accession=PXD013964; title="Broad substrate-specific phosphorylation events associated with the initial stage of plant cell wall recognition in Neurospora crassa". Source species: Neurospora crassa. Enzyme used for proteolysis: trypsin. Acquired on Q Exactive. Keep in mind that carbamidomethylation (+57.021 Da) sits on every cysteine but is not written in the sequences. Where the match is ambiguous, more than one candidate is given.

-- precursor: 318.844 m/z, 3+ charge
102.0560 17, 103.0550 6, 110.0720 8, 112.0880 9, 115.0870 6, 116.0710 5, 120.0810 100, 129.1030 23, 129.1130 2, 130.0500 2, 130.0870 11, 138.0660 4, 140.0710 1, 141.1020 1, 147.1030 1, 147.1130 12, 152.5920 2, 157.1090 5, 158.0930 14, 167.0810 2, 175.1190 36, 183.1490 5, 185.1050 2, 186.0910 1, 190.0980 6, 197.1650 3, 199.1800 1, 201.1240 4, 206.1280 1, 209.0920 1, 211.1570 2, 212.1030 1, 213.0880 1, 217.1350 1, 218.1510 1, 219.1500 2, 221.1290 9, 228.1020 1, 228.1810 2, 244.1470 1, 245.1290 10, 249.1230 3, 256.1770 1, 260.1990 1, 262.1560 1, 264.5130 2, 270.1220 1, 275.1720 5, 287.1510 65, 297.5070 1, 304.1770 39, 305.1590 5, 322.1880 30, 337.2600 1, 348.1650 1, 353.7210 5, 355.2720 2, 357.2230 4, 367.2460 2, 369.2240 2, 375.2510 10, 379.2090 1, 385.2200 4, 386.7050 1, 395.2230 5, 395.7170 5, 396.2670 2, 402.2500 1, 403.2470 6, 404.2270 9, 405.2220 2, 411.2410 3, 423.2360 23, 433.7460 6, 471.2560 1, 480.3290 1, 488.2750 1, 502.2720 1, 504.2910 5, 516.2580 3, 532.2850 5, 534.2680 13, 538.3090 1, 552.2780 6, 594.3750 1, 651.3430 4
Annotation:
  175.12 y1+ +R
  322.19 y2+ +F
  423.24 y3+ +T
  552.28 y4+ +E
  651.34 y5+ +V
  404.23 y6++ +R
  304.18 b2+ +FR
  152.59 b2++
  403.25 b3+ +V
  532.29 b4+ +E
  157.11 y1-H2O+
  158.09 y1-NH3+
  305.16 y2-NH3+
  405.22 y3-H2O+
  534.27 y4-H2O+
  395.22 y6-H2O++
  395.72 y6-NH3++
  287.15 b2-NH3+
  375.25 a3+
  504.29 a4+
  221.13 int(TF-CO)
  228.18 int(RV-CO)
  249.12 int(TF)
  256.18 int(RV)
  385.22 int(RVE)
  102.06 Imm-E
  112.09 Imm-R-NH3
  120.08 Imm-F
  129.11 Imm-R
Leading candidate: FRVETFR
Chance of being right: 99%
Modified residues: none
Formula: C44H67N13O11
Calculated mass: 953.5083 Da
Explained intensity: 71%
Backbone bonds with an ion: 6 of 6
Protein: NAD-specific glutamate dehydrogenase (gdh-1, P00365)
Position in protein: 178-184
Organism: Neurospora crassa
Order not fixed by the main ion series: none